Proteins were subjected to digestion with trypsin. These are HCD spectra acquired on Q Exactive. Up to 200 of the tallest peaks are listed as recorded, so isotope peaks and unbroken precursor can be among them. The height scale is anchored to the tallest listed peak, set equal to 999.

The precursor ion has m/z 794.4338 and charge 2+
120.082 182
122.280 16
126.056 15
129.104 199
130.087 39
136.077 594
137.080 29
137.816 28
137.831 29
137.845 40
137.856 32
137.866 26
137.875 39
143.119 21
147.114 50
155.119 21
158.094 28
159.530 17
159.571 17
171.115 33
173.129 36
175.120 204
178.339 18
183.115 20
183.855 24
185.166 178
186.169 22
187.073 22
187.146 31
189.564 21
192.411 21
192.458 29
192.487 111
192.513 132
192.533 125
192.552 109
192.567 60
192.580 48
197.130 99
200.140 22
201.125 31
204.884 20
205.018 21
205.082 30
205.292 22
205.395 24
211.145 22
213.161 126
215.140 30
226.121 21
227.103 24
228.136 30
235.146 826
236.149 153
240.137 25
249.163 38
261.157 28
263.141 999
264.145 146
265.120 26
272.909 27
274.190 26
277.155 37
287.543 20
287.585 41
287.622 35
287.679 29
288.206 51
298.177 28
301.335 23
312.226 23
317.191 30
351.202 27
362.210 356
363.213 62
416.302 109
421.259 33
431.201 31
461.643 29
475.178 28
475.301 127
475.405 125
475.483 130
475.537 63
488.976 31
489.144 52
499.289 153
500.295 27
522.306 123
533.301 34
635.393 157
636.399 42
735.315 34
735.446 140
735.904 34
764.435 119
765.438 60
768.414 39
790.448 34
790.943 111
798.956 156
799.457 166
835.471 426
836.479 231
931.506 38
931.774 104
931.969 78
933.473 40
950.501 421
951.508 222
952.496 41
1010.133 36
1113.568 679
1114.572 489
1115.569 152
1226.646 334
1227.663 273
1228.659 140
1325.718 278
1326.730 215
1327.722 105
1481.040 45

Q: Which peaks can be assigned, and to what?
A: 175.120 y1, 274.190 y2, 421.259 y3, 522.306 y4, 635.393 y5, 764.435 y6, 835.471 y7, 950.501 y8, 1113.568 y9, 1226.646 y10, 1325.718 y11, 263.141 b2, 362.210 b3, 158.094 y1-17, 933.473 y8-17, 235.146 a2, 185.166 VL-28 internal, 187.073 DA internal, 187.146 LT-28 internal, 197.130 LT-18 internal, 213.161 VL internal, 215.140 LT internal, 249.163 LY-28 internal, 277.155 LY internal, 120.082 imm(F), 136.077 imm(Y), 137.080 imm(Y) iso1, 186.169 VL-28 internal iso1, 236.149 a2 iso1, 264.145 b2 iso1, 363.213 b3 iso1, 636.399 y5 iso1, 765.438 y6 iso1, 836.479 y7 iso1, 951.508 y8 iso1, 1114.572 y9 iso1, 1115.569 y9 iso2, 1326.730 y11 iso1

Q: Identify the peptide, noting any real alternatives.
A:
1. YVVLYDAELTFVR, firm

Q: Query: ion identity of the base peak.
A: m/z: 263.141 | Ion: b2 | Description: the first 2 residues (YV), charge 1+

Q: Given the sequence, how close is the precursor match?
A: The m/z calculates to 794.4245, so the error is +11.7 ppm.

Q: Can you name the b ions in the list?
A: b2 and b3.

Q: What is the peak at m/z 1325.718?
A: The m/z 1325.718 peak is y11, meaning the last 11 residues (VLYDAELTFVR), charge 1+.